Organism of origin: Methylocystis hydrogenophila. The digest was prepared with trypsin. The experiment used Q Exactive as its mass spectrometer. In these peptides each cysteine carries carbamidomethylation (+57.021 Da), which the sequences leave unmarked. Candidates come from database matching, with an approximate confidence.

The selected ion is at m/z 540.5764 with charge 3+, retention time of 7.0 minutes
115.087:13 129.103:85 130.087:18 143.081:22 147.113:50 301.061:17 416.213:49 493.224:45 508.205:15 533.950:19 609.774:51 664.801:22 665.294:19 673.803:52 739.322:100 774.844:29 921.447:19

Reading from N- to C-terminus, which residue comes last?
Lysine (K)

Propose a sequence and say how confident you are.
AAMQCHPDRHPGDK
Est. probability: 99%
Other contenders: none found

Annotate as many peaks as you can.
y1+ 147.11
y4+ 416.21
y8+ 921.45
y10++ 609.77
y11++ 673.80
y12++ 739.32
y13++ 774.84
b2+ 143.08
y1-H2O+ 129.10
y1-NH3+ 130.09
y11-H2O++ 664.80
y11-NH3++ 665.29
a2+ 115.09

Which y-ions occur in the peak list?
y1, y4, y8, y10, y11, y12 and y13.